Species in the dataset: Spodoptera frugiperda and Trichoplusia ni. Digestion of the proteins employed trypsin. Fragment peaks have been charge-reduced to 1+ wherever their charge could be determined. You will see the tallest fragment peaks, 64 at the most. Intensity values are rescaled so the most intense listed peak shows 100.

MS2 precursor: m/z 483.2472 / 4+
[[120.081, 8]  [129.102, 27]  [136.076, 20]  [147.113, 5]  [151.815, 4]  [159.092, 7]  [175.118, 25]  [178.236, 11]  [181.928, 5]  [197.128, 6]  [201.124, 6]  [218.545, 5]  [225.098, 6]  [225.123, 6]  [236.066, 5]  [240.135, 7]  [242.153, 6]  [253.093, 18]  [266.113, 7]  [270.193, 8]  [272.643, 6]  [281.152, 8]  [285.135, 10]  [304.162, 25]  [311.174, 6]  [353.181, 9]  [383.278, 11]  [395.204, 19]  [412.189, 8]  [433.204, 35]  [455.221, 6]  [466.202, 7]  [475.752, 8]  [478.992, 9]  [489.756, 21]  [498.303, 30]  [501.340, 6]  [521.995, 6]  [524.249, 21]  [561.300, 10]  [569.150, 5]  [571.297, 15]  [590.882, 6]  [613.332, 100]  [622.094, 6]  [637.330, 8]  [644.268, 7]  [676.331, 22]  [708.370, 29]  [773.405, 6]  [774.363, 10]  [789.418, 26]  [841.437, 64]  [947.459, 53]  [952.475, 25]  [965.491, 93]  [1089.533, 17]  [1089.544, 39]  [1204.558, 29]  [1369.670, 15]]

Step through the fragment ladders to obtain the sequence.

The precursor ion at m/z 483.2472 carries charge 4+, so its neutral mass is 1928.960 Da.

For the y series, read from the C-terminus and start from water plus a proton (19.018):
y1 175.118: +156.100 = R
y2 304.162: +129.044 = E
y3 433.204: +129.042 = E
y4 561.300: +128.096 = K
y5 676.331: +115.031 = D
y6 789.418: +113.087 = L/I
y7 952.475: +163.057 = Y
y8 1089.533: +137.058 = H
y9 1204.558: +115.025 = D
Remaining mass between the last y ion and MH+: 725.41 = a gap, not read here

b series (read from the N-terminus; start 1.007, a proton):
b2 270.193: +269.186 = possibly L/I + R
b3 383.278: +113.085 = L/I
b4 498.303: +115.025 = D
b5 613.332: +115.029 = D
b7 841.437: +228.105 = possibly D + L/I, or E + V, or M + P, or N + N
b? 1369.670: +528.233 = a gap, not read here

b 613.332 plus y 1204.558 differs from the neutral mass plus two protons by 113.08 = L/I

Result: [269.186]LDDLDHYLDKEER, incomplete where a mass is shown. L stands for leucine or isoleucine, which have the same mass.

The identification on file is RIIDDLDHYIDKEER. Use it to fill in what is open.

RI weighs 269.185, for the gap of 269.186.
Total: 1928.959 Da calculated, 1928.960 Da from the precursor.

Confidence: 99%
Fragment ions: {"b5": 613.332, "prec²⁺": 965.491, "b7": 841.437, "y3": 433.204, "b4": 498.303, "y9": 1204.558, "y6": 789.418, "y1": 175.118, "y7": 952.475, "y2": 304.162, "y5": 676.331, "b8²⁺": 489.756, "imm(Y)": 136.076, "y6²⁺": 395.204, "DH internal": 253.093, "y8": 1089.533, "b11": 1369.670, "b3": 383.278, "y4": 561.300, "y12²⁺": 774.363, "prec-NH3⁴⁺": 478.992, "y4²⁺": 281.152, "b2": 270.193, "y4-NH3²⁺": 272.643, "DH-CO internal": 225.098}